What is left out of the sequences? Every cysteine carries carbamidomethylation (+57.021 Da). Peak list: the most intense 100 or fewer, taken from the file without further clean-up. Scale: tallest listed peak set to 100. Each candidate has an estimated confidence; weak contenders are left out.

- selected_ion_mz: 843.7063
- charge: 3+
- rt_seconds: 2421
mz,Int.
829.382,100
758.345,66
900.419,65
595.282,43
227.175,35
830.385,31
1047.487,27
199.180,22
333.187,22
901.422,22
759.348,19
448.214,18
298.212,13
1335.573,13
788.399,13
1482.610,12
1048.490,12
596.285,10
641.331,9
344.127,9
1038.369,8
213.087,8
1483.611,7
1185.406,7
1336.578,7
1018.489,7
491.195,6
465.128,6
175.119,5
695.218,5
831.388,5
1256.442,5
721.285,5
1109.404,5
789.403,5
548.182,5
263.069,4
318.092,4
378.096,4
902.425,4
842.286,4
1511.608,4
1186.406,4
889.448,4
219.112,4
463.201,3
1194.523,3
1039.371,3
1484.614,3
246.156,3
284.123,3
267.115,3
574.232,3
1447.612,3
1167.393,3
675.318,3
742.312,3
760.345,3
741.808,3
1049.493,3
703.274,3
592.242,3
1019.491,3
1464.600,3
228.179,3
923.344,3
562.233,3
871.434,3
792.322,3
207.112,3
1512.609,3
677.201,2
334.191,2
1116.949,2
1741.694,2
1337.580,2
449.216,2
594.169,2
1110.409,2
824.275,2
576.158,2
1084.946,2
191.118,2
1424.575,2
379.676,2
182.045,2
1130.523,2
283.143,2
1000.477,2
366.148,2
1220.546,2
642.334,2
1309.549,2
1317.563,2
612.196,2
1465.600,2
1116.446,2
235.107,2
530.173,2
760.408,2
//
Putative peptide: LLAPDMFTESDDM[Oxidation]FAAYFDSAR
ID confidence: firm, 99%
PTMs: oxidation on M13
Theoretical neutral mass: 2528.0876 Da
Matched intensity: 88%
Protein match: Serine/threonine-protein kinase PRP4 homolog (PRP4K, Q13523)
Location: 627-648
Ion assignments:
175.119  y1
246.156  y2
333.187  y3
448.214  y4
595.282  y5
758.345  y6
379.676  y6++
829.382  y7
900.419  y8
1047.487  y9
1194.523  y10
1309.549  y11
1424.575  y12
1511.608  y13
1741.694  y15
1116.446  y19++
227.175  b2
298.212  b3
641.331  b6
788.399  b7
889.448  b8
1018.489  b9
1220.546  b11
1335.573  b12
1482.610  b13
1130.523  y10-CH4SO
1447.612  y13-CH4SO
871.434  b8-H2O
1000.477  b9-H2O
1317.563  b12-H2O
1464.600  b13-H2O
199.180  a2
760.408  a7
191.118  int(FA-CO)
207.112  int(AY-CO)
213.087  int(PD)
219.112  int(FA)
235.107  int(AY)
263.069  int(DM[Oxidation])
284.123  int(APD)
318.092  int(SDD)
344.127  int(PDM)
366.148  int(M[Oxidation]FA)
378.096  int(DDM[Oxidation])
465.128  int(SDDM[Oxidation])
491.195  int(PDMF)
592.242  int(PDMFT)
721.285  int(PDMFTE)
228.179  b2 13C
334.191  y3 13C
449.216  y4 13C
596.285  y5 13C
642.334  b6 13C
759.348  y6 13C
760.345  y6 13C2
789.403  b7 13C
830.385  y7 13C
831.388  y7 13C2
901.422  y8 13C
902.425  y8 13C2
1019.491  b9 13C
1048.490  y9 13C
1049.493  y9 13C2
1116.949  y19++ 13C
1336.578  b12 13C
1337.580  b12 13C2
1465.600  b13-H2O 13C
1483.611  b13 13C
1484.614  b13 13C2
1512.609  y13 13C

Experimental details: Origin (species): Homo sapiens. The sample: strain: HEK293T; material: cells. Proteolytic enzyme: trypsin. The fragments were produced by HCD.